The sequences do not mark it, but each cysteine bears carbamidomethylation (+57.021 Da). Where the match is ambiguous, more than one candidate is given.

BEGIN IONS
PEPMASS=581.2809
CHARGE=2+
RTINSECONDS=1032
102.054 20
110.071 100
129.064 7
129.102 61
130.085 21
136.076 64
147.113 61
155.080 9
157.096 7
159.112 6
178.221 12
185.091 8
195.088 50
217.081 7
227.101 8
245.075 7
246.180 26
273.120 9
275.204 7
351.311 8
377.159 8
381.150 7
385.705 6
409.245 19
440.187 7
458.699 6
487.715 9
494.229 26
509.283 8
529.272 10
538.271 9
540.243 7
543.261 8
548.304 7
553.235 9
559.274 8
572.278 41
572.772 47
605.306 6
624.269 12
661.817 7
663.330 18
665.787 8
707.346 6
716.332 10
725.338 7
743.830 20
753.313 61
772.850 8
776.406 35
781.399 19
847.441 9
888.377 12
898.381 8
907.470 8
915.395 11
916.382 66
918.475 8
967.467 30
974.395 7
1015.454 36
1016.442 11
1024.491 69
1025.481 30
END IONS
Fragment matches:
y1 147.113
y2 246.180
y3 409.245
y7 781.399
y9 967.467
y10 1024.491
b2 195.088
b4 381.150
b6 553.235
b7 624.269
b8 753.313
b8(2+) 377.159
b9 916.382
b9(2+) 458.699
b10 1015.454
y1-18 129.102
y1-17 130.085
y6-17 663.330
b9-18 898.381
a9 888.377
parent-18(2+) 572.278
parent-17(2+) 572.772
immonium E 102.054
immonium H 110.071
immonium Y 136.076
b10 M+1 1016.442
y10 M+1 1025.481
Sequence: HGGETAAEYVK, 0.99
Modifications: none
Molecular formula: C50H76N14O18
Monoisotopic mass: 1160.5462 Da
Error: +0.9 ppm
Cleavages seen: 8 of 10
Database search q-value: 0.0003
Precursor neutral mass: 1160.547 Da
Residues the ladder does not order: G3-E4, T5-A6

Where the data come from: Sample details: run type: standard; material: synthetic tryptic peptide pool. Mass spectrometer: Orbitrap Fusion ETD. Fragmentation method: HCD. Origin: chemical peptide synthesis.